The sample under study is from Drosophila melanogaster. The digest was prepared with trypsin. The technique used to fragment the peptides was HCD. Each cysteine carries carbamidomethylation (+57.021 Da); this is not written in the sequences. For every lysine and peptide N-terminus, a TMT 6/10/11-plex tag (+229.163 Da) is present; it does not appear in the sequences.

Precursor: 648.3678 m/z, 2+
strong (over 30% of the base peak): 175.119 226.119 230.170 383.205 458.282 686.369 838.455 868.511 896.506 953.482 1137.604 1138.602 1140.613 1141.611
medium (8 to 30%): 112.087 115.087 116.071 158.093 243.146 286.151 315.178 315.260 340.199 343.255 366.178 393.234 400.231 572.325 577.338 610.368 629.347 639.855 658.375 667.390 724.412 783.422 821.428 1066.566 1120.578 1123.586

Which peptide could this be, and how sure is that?
1) LDNGGPLPQR, probability 99%

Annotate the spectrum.
686.369: b5 | 230.170: whole tag | 838.455: y8 | 383.205: y3-NH3 | 868.511: a7 | 175.119: y1 | 896.506: b7 | 458.282: b2 | 226.119: internal PQ | 953.482: y9 | 400.231: y3 | 783.422: b6 | 315.260: a1 | 343.255: b1 | 724.412: y7 | 629.347: b4 | 286.151: y2-NH3 | 821.428: y8-NH3 | 572.325: b3 | 639.855: precursor-NH3²⁺ | 667.390: y6 | 610.368: y5 | 158.093: y1-NH3 | 658.375: a5 | 112.087: immonium R-NH3